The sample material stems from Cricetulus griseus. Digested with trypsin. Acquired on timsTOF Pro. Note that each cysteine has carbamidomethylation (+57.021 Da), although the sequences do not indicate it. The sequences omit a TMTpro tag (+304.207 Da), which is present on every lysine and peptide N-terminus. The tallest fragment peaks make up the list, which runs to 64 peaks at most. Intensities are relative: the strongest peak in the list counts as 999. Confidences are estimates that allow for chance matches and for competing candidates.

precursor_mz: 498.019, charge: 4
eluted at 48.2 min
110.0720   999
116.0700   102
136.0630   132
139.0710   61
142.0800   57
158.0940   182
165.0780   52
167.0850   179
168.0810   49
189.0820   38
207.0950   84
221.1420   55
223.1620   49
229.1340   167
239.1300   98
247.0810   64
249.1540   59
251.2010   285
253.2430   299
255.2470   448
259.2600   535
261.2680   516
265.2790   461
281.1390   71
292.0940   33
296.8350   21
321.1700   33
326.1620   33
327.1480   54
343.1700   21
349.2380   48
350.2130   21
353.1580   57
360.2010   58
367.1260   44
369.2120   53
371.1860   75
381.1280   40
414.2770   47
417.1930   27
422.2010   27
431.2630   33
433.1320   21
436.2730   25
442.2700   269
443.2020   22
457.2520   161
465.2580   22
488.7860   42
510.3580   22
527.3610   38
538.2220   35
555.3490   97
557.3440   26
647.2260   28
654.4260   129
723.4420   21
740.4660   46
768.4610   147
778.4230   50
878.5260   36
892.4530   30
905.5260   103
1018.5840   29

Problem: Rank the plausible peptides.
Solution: HIVNHAVVNEDPNAR (almost certain, 99%)

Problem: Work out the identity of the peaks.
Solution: 110.0720 (immonium H), 442.2700 (b1), 158.0940 (y1-NH3), 229.1340 (y4++), 457.2520 (y4), 768.4610 (b4), 654.4260 (b3), 905.5260 (b5), 555.3490 (b2), 360.2010 (y3), 414.2770 (a1), 488.7860 (b6++), 527.3610 (a2), 343.1700 (y3-NH3)

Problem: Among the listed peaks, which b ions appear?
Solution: b1, b2, b3, b4, b5 and b6.

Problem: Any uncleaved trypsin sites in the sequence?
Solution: No, none.

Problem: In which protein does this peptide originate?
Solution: Kinesin-like protein KIF13B isoform X4 (Kif13b, A0A9J7EY05), residues 352 to 366; number of other genes with the same peptide: 2.

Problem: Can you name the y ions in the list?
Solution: y3 and y4.